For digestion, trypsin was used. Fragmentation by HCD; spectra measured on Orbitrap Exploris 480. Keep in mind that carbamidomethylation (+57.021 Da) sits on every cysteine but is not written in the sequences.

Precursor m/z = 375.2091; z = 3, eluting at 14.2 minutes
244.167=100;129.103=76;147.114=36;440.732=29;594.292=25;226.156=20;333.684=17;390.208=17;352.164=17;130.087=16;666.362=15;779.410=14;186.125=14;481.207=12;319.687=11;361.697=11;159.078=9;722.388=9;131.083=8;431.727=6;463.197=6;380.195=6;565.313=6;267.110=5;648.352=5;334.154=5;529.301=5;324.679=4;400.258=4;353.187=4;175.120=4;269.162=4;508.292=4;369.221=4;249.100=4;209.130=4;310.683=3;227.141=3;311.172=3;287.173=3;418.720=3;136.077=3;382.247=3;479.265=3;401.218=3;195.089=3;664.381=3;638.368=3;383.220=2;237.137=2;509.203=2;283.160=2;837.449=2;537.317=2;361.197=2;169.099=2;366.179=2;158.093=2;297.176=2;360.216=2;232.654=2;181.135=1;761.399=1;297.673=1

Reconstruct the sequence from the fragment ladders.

The precursor is at m/z 375.2091, its charge is 3+, and its neutral mass is 1122.605 Da.

The y ions, taken from the C-terminus, build up from water plus a proton (19.018):
y1 147.114: +128.096 = K
y2 244.167: +97.053 = P
y(n) 837.449: +593.282 = a stretch of undetermined residues
Spacing between the final y ion and MH+: 286.16 = a stretch of undetermined residues

Here is the b series, read from the N-terminus and starting from a proton (1.007):
b2 159.078: +158.071 = a gap that could be A + S, or G + T
b3 287.173: +128.095 = K
b4 400.258: +113.085 = L/I
b5 529.301: +129.043 = E
b6 666.362: +137.061 = H

The complement of y 244.167 lies 214.09 from b 666.362: a gap that could be D + V

Putting the steps together: [gap 158.071]KLEH[gap 214.09]PK. This is not a full sequence. Each L may be isoleucine.

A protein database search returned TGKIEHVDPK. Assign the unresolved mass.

158.071: TG, 158.069 by calculation
214.09: VD, 214.095 by calculation
Total: 1122.603 Da calculated, 1122.605 Da from the precursor.

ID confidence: 99%
Labelled peaks:
* 147.114 = y1 +K
* 244.167 = y2 +P
* 837.449 = y7
* 159.078 = b2 +TG
* 287.173 = b3 +K
* 400.258 = b4 +I
* 529.301 = b5 +E
* 666.362 = b6 +H
* 333.684 = b6^2+
* 383.220 = b7^2+ +V
* 440.732 = b8^2+ +D
* 129.103 = y1-H2O
* 130.087 = y1-NH3
* 226.156 = y2-H2O
* 227.141 = y2-NH3
* 269.162 = b3-H2O
* 382.247 = b4-H2O
* 648.352 = b6-H2O
* 324.679 = b6-H2O^2+
* 431.727 = b8-H2O^2+
* 131.083 = a2
* 638.368 = a6
* 186.125 = GK internal
* 237.137 = HV internal
* 249.100 = EH-H2O internal
* 267.110 = EH internal
* 352.164 = HVD internal
* 366.179 = EHV internal
* 380.195 = IEH internal
* 479.265 = IEHV internal
* 481.207 = EHVD internal
* 508.292 = KIEH internal